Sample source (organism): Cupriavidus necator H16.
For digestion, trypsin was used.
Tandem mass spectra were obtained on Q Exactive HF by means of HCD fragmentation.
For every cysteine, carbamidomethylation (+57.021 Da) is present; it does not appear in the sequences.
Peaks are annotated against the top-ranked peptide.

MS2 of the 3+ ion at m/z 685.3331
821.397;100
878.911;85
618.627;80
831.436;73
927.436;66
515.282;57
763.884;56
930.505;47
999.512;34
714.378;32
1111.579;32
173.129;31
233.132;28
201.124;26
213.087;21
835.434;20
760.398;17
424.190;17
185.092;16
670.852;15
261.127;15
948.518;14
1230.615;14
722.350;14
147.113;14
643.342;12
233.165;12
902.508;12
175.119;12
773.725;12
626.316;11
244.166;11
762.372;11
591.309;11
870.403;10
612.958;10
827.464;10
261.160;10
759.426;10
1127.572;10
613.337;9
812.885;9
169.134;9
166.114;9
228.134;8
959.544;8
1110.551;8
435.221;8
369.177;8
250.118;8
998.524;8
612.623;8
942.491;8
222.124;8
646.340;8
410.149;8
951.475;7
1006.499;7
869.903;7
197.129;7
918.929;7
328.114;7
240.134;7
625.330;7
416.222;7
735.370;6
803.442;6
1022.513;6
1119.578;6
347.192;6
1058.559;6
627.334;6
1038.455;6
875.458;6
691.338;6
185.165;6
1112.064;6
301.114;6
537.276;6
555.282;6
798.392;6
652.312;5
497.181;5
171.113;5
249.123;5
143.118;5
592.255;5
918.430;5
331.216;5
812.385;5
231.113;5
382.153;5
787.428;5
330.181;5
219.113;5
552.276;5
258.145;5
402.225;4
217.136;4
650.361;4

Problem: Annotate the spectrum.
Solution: 175.119 y1, 331.216 y2, 166.114 y2 2+, 627.334 y10 2+, 670.852 y11 2+, 735.370 y12 2+, 763.884 y13 2+, 821.397 y14 2+, 878.911 y15 2+, 927.436 y16 2+, 618.627 y16 3+, 652.312 y17 3+, 201.124 b2, 222.124 y3-NH3 2+, 812.385 y14-H2O 2+, 812.885 y14-NH3 2+, 869.903 y15-H2O 2+, 870.403 y15-NH3 2+, 918.430 y16-H2O 2+, 918.929 y16-NH3 2+, 173.129 a2, 328.114 PDN[+0.9840] internal

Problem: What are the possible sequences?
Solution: VTPDN[+0.9840]GESYFELIAGERR (confidence 0.99)